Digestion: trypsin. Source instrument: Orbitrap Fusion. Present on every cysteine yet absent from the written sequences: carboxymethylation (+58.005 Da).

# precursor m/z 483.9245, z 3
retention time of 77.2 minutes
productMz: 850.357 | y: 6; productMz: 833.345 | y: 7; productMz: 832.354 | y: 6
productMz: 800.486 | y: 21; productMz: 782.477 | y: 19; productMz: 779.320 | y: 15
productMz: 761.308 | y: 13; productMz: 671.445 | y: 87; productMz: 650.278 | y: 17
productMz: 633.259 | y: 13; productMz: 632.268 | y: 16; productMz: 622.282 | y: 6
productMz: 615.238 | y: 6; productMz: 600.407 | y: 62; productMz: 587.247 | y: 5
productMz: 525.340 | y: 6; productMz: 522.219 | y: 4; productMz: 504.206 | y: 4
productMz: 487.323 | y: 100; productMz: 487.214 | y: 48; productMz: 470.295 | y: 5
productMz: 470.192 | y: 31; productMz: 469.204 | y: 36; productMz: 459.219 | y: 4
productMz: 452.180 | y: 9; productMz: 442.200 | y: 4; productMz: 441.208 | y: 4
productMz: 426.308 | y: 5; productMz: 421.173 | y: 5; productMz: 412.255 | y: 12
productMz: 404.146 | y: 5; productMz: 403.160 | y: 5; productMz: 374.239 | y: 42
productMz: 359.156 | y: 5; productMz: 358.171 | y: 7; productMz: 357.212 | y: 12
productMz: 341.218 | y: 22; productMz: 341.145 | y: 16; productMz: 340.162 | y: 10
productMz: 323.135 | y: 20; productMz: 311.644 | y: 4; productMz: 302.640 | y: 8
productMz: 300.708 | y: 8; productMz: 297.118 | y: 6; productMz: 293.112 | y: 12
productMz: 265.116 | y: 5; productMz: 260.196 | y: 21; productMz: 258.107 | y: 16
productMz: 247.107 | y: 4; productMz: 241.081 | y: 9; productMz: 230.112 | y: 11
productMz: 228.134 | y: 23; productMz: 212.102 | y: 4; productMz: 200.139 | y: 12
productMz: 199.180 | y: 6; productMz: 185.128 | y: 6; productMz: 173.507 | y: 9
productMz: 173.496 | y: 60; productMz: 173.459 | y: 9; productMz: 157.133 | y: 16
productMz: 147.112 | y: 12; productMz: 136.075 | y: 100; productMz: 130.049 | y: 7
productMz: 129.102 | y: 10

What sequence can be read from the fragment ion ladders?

The precursor at m/z 483.9245 with charge 3+ has a neutral mass of 1448.752 Da.

y ions in order from the C-terminus, measured from water plus a proton (19.018):
y1 147.112: +128.094 = K
y2 260.196: +113.084 = L/I
y3 374.239: +114.043 = N
y4 487.323: +113.084 = L/I
y5 600.407: +113.084 = L/I
y6 671.445: +71.038 = A
y7 800.486: +129.041 = E
Delta mass, final y ion to intact peptide (MH+): 649.27 = a stretch that the mass alone does not identify

Series: b; read from: N-terminus; start: a proton (1.007):
b2 230.112: +229.105 = a mass that would fit Q + T
b3 358.171: +128.059 = Q
b4 487.214: +129.043 = E
b5 650.278: +163.064 = Y
b6 779.320: +129.042 = E
b7 850.357: +71.037 = A

From these steps alone: [229.105 Da]QEYEALLNLK. L stands for leucine or isoleucine, which have the same mass.

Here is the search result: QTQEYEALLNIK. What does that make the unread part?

229.105 = QT (calculated 229.106)
The peptide's calculated mass is 1448.751 Da.

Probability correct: 0.99
Annotation:
129.102 y1-H2O
136.075 Imm-Y
147.112 y1
157.133 AL-CO internal
185.128 AL internal
200.139 LN-CO internal
212.102 b2-H2O
228.134 LN internal
230.112 b2
258.107 QE internal
260.196 y2
265.116 EY-CO internal
293.112 EY internal
300.708 y5(2+)
340.162 b3-H2O
341.145 b3-NH3
341.218 LLN internal
357.212 y3-NH3
358.171 b3
359.156 TQE internal
374.239 y3
403.160 QEY-H2O internal
412.255 ALLN internal
421.173 QEY internal
459.219 a4
469.204 b4-H2O
470.192 b4-NH3
470.295 y4-NH3
487.214 b4
487.323 y4
522.219 TQEY internal
600.407 y5
622.282 a5
632.268 b5-H2O
650.278 b5
671.445 y6
761.308 b6-H2O
779.320 b6
782.477 y7-H2O
800.486 y7
832.354 b7-H2O
850.357 b7